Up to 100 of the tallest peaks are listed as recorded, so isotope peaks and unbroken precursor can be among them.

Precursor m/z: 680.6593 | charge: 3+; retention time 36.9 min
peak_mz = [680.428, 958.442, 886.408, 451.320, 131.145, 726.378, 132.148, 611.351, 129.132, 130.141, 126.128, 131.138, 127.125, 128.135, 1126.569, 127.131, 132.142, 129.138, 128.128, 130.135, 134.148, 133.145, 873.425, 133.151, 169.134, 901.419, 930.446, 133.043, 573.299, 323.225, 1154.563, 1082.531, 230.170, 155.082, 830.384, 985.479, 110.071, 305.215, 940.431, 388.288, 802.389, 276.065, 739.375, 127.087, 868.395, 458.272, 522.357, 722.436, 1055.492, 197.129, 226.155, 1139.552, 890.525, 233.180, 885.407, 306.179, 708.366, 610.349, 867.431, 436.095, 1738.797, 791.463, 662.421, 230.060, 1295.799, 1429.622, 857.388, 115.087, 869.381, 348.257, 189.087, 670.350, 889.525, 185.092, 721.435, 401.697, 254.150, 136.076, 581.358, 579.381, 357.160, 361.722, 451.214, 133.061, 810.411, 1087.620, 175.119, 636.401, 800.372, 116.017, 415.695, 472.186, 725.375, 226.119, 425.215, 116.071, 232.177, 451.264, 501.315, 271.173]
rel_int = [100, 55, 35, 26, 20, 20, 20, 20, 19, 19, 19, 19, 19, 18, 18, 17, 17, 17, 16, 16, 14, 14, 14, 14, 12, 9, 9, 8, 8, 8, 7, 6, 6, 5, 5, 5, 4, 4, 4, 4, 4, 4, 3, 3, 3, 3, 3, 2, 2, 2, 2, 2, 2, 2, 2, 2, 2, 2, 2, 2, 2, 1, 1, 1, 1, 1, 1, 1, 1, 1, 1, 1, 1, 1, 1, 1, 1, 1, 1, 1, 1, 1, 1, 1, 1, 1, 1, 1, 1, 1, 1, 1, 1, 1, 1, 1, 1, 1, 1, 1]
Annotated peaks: 451.320 is y1; 611.351 is y2; 306.179 is y2++; 726.378 is y3; 886.408 is y4; 985.479 is y5; 1082.531 is y6; 1139.552 is y7; 1738.797 is y12; 189.087 is b2; 458.272 is b4; 573.299 is b5; 670.350 is b6; 830.384 is b7; 415.695 is b7++; 901.419 is b8; 451.214 is b8++; 958.442 is b9; 1055.492 is b10; 1154.563 is b11; 1429.622 is b13; 708.366 is y3-H2O; 868.395 is y4-H2O; 869.381 is y4-NH3; 940.431 is b9-H2O; 802.389 is a7; 873.425 is a8; 930.446 is a9; 1126.569 is a11; 127.087 is internal GP-CO; 155.082 is internal GP; 169.134 is internal PV-CO; 197.129 is internal PV; 226.119 is internal AGP; 254.150 is internal GPV; 276.065 is internal C[+57.0215]D; 357.160 is internal PVC[+57.0215]; 436.095 is internal C[+57.0215]DC[+57.0215]; 472.186 is internal PVC[+57.0215]D; 133.043 is C(cam) immonium; 305.215 is intact tag; 126.128 is reporter; 127.125 is reporter; 127.131 is reporter; 128.128 is reporter; 128.135 is reporter; 129.132 is reporter; 129.138 is reporter; 130.135 is reporter; 130.141 is reporter; 131.138 is reporter; 131.145 is reporter; 132.142 is reporter; 132.148 is reporter; 133.145 is reporter; 133.151 is reporter; 134.148 is reporter
Assignment: TSIRDPC[+57.0215]AGPVC[+57.0215]DC[+57.0215]K[+304.2071]
Probability: 99%
Molecular formula: C76[13C]7H139N23[15N]2O28S3
Calculated monoisotopic mass: 2038.9559 Da
Mass error: +0.1 ppm
Matched intensity: 77%
Protein: Voltage-dependent calcium channel subunit alpha-2/delta-1 (Cacna2d1, P54290)
Residues: 816-830
Species: Rattus norvegicus
Stretches of unproven order: T1-S2

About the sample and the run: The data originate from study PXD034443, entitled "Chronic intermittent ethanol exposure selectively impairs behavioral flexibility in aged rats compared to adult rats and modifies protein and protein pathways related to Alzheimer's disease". The sample originates from Rattus norvegicus. Proteolysis was carried out with trypsin. The spectra were recorded on Q Exactive HF.